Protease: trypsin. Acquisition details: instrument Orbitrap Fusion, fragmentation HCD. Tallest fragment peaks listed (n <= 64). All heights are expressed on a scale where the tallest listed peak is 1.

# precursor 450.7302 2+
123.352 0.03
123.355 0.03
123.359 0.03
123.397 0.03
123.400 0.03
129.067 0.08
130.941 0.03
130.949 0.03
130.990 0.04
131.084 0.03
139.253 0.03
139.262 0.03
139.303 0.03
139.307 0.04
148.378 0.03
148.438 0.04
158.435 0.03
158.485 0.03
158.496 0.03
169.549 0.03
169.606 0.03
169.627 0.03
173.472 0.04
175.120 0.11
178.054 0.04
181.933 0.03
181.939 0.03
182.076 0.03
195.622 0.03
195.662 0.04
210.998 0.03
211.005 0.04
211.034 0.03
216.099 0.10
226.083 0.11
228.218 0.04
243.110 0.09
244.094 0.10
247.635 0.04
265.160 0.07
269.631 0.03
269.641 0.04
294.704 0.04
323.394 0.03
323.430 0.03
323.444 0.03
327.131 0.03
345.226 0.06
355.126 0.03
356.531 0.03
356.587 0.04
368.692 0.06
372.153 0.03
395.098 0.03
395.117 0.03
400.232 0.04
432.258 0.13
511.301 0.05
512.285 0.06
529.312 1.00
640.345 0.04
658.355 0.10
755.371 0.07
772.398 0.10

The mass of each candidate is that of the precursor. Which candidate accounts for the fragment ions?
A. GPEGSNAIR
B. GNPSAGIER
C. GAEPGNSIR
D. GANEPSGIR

It is D, GANEPSGIR. Matched ions (b and y): 1 for A, 1 for B, 3 for C and 10 for D.

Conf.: 99%
Peak identities: b(2) at 129.067; y(1) at 175.120; int NE-CO at 216.099; b(3)-NH3 at 226.083; b(3) at 243.110; int NE at 244.094; y(5)++ at 265.160; y(3) at 345.226; b(4)-NH3 at 355.126; b(4) at 372.153; y(4) at 432.258; y(5)-H2O at 511.301; y(5)-NH3 at 512.285; y(5) at 529.312; y(6)-H2O at 640.345; y(6) at 658.355; y(7)-NH3 at 755.371; y(7) at 772.398